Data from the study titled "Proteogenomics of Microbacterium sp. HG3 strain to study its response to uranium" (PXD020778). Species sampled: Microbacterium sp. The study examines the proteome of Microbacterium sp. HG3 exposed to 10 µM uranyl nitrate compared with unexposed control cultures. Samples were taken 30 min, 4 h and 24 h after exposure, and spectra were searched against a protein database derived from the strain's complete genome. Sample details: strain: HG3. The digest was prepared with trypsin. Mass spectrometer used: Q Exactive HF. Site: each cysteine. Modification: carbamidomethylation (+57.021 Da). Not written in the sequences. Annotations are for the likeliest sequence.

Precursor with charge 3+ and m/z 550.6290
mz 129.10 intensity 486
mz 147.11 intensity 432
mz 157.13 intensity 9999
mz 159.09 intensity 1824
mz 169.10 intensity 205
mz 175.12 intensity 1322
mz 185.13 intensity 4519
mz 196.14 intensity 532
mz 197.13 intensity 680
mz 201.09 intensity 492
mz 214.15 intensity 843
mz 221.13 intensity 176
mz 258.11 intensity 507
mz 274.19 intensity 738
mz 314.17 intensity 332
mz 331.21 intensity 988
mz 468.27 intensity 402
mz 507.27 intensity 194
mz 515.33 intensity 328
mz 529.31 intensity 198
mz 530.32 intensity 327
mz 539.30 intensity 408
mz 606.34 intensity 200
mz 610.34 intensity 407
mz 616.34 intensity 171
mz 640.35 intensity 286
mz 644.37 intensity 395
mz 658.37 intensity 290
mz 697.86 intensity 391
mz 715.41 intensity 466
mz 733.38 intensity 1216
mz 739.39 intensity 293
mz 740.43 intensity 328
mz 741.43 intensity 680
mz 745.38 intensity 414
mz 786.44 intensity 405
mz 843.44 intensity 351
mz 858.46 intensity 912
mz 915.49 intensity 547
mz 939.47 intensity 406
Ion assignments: 175.12 y1, 274.19 y2, 331.21 y3, 468.27 y4, 539.30 y5, 610.34 y6, 739.39 y7, 939.47 y9, 640.35 y12²⁺, 697.86 y13²⁺, 733.38 y14²⁺, 185.13 b2, 157.13 a2, 201.09 int. AE, 258.11 int. ADA
Proposed peptide: ALADALRAEEAAHGVR
Confidence in the match: 99%
Precursor mass error: +0.4 ppm | Explained intensity: 66% | Cleavages seen: 11 of 15 | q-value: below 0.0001